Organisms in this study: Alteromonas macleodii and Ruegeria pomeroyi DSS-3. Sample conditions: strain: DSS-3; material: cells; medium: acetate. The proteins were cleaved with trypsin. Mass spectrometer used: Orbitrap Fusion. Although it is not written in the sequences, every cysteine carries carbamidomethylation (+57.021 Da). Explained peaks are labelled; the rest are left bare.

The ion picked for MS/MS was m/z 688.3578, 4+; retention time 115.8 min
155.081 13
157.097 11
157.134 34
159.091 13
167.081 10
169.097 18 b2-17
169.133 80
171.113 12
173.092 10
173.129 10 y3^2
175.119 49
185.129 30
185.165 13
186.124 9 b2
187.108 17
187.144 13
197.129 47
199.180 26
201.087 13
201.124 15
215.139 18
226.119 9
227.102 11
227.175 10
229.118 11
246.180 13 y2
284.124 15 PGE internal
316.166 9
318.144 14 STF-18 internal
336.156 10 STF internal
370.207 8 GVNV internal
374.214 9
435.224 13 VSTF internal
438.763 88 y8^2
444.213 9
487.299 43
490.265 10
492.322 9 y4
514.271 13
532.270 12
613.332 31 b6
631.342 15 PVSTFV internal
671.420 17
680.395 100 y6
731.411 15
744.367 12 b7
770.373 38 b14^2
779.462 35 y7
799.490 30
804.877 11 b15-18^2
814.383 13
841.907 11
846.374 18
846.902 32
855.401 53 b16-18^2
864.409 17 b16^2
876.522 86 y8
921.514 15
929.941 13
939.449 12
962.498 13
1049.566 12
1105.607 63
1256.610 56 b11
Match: KGVNVDMVFEHPGESTFPVSTFVVK
Chance of being right: 90%
Alternatives: -
Mods: none | Bonds covered: 12 of 24 | Source protein: Crotonyl-CoA reductase (ccrA, Q5LXF6) | Species: Ruegeria pomeroyi | Specificity: one end was not made by the enzyme